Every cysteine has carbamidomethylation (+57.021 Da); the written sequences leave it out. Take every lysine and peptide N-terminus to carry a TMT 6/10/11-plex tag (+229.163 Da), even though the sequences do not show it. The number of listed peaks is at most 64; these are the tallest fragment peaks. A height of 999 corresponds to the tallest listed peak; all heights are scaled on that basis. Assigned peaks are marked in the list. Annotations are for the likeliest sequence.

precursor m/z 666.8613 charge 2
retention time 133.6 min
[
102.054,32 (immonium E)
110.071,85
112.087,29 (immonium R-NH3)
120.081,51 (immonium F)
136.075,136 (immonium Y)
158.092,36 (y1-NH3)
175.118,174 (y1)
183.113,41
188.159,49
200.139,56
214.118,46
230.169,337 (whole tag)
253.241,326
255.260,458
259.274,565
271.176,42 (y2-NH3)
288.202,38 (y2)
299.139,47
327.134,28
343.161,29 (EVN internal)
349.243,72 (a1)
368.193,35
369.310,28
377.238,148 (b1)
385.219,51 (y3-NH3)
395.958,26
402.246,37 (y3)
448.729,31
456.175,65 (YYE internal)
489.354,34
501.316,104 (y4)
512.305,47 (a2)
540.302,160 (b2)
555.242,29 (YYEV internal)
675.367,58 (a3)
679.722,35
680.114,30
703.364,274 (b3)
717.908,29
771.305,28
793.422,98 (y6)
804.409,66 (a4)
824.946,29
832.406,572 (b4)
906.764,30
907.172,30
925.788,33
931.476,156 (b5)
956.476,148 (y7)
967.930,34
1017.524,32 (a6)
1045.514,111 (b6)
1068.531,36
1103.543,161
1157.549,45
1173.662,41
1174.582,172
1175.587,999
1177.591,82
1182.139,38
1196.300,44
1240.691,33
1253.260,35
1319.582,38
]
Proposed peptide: FYYEVNIR
Probability: 0.99
Chemical formula: C61[13C]4H94N13[15N]O16
Calculated mass: 1331.7077 Da
Explained intensity: 45%
Measured neutral mass: 1331.708 Da
Order not fixed by the main ion series: none

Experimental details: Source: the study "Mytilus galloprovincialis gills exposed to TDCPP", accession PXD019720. Source species: Mytilus galloprovincialis. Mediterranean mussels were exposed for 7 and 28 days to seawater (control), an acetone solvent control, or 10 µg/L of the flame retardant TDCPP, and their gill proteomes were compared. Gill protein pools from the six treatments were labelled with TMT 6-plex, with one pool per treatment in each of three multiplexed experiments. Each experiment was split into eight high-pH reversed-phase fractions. Conditions of this sample: run type: fraction series; material: gills; mixed conditions: control, solvent control (acetone) and TDCPP 10 µg/L at 7 and 28 days; extract: high pH reversed-phase peptide fraction; fraction: fraction 5. The protease used was trypsin. MS used: LTQ Orbitrap Elite.